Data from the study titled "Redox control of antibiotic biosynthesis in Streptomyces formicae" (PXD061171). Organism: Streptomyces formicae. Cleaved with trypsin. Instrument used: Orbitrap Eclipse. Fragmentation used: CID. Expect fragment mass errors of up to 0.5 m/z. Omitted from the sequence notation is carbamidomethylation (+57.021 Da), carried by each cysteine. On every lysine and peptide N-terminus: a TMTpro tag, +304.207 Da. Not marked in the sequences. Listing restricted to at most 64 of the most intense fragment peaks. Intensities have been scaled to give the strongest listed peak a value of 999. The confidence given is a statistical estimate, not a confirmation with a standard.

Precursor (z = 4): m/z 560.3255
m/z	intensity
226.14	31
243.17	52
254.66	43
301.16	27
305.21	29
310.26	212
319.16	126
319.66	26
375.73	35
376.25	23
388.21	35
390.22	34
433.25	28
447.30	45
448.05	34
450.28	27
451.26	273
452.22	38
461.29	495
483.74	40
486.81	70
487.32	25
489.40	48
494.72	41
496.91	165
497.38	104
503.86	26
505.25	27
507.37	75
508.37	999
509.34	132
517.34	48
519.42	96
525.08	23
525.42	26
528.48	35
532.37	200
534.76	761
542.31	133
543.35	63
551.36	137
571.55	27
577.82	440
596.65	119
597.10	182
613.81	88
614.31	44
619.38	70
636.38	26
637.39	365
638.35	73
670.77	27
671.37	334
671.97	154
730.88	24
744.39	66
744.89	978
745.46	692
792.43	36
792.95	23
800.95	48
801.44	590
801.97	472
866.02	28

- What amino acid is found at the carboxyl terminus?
  Lysine, symbol K.

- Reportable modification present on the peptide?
  None.

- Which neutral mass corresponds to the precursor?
  Taking the proton mass 1.00728 off the m/z and then multiplying by 4 gives 2237.273 Da.

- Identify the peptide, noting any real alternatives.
  LNHSPLFLDFLEGK
ID confidence: 99%

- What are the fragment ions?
  319.16 y3(2+), 451.26 y1, 452.22 y1 iso1, 508.37 y2, 509.34 y2 iso1, 532.37 b2, 613.81 b8(2+), 619.38 y3-H2O, 637.39 y3, 638.35 y3 iso1, 671.37 b9(2+), 744.89 b10(2+), 801.44 b11(2+), 866.02 b12(2+)

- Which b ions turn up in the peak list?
  b2, b8, b9, b10, b11 and b12.